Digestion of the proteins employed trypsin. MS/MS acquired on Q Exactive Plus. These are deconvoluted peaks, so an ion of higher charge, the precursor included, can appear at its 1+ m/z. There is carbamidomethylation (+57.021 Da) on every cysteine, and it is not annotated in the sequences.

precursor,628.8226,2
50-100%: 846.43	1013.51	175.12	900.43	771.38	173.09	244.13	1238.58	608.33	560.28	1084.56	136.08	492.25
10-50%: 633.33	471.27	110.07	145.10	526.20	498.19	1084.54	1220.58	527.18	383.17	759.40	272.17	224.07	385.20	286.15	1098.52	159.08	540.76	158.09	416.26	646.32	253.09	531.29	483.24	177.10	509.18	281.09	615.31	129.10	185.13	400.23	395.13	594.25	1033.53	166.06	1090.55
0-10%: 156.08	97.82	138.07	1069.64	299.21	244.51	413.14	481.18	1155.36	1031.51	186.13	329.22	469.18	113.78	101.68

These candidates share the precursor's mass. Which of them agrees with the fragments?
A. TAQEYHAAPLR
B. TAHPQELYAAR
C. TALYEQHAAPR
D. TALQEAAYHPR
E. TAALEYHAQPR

It is E, TAALEYHAQPR. b and y ions matched to peaks: 3 for A, 3 for B, 4 for C, 4 for D and 11 for E.

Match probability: 0.99
Fragment assignments:
175.12 → y1
272.17 → y2
400.23 → y3
471.27 → y4
608.33 → y5
771.38 → y6
900.43 → y7
1013.51 → y8
1084.56 → y9
173.09 → b2
244.13 → b3
158.09 → y1-NH3
145.10 → a2
185.13 → internal AL
110.07 → immonium H
136.08 → immonium Y